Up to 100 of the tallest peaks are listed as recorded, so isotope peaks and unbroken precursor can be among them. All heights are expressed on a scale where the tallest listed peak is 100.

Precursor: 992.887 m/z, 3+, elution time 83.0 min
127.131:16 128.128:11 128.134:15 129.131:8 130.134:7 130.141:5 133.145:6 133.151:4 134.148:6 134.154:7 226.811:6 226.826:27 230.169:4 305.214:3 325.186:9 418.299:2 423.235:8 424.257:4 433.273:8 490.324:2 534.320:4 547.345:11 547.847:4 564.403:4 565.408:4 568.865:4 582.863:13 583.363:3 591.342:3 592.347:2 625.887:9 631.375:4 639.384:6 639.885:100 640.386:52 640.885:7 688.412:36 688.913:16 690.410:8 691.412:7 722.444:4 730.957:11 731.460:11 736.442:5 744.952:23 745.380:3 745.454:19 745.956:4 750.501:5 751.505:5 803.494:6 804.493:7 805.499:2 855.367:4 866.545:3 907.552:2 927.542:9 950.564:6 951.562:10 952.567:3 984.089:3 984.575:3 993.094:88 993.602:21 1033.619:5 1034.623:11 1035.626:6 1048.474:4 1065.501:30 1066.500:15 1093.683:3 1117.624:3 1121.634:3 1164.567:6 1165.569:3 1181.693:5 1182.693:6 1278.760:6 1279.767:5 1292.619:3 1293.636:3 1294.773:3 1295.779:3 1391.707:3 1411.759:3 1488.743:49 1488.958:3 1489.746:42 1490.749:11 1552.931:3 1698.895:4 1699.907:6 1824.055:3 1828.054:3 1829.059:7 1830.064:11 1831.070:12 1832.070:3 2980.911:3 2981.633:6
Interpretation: (+304.21)-EK(+304.21)LNANPIPVQVPIGMEDTFR (0.99)
Modifications: a TMTpro tag on the N-terminus and a TMTpro tag on K2; Elemental formula: C121[13C]14H220N30[15N]4O38S; Calculated monoisotopic mass: 2975.6400 Da; Share of listed intensity explained: 60%; Backbone bonds with an ion: 12 of 20; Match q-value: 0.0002; Neutral mass: 2975.639 Da; Order taken from the database: E1-L3, P13-I14, G15-D18, T19-R21
Interpreted peaks: 127.131 = reporter ion, 128.128 = reporter ion, 128.134 = reporter ion, 129.131 = reporter ion, 130.134 = reporter ion, 130.141 = reporter ion, 133.145 = reporter ion, 133.151 = reporter ion, 134.148 = reporter ion, 134.154 = reporter ion, 305.214 = intact tag, 325.186 = internal-NPI, 423.235 = y3+, 424.257 = internal-PVQV, 490.324 = b3++, 547.345 = b4++, 547.847 = b4++ isotope, 582.863 = b5++, 583.363 = b5++ isotope, 631.375 = b6-NH3++, 639.885 = b6++, 640.386 = b6++ isotope, 640.885 = b6++ 2nd isotope, 688.412 = b7++, 688.913 = b7++ isotope, 736.442 = b8-NH3++, 744.952 = b8++, 745.454 = b8++ isotope, 745.956 = b8++ 2nd isotope, 855.367 = y7+, 1048.474 = y9-NH3+, 1065.501 = y9+, 1066.500 = y9+ isotope, 1093.683 = b4+, 1164.567 = y10+, 1165.569 = y10+ isotope, 1278.760 = b6+, 1279.767 = b6+ isotope, 1292.619 = y11+, 1391.707 = y12+, 1488.743 = y13+, 1489.746 = y13+ isotope, 1490.749 = y13+ 2nd isotope, 1698.895 = y15+, 1699.907 = y15+ isotope
Looks chimeric with: (+304.21)-QTGVIFPADSVK(+304.21)L (2+), giving 534.320 = b2+, 564.403 = y2+, 591.342 = b3+, 690.410 = b4+, 750.501 = y4+, 803.494 = b5+, 950.564 = b6+, 1033.619 = y7+

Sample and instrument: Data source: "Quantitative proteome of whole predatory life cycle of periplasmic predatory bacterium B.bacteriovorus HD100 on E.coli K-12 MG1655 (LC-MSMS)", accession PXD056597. The biological source of the sample is Bdellovibrio bacteriovorus HD100. Experimental condition: strain: HD100 and K-12 MG1655; material: cell pellet; genotype: wild type; medium: Ca/HEPES buffer. Digestion: trypsin. Instrument used: Orbitrap Fusion Lumos.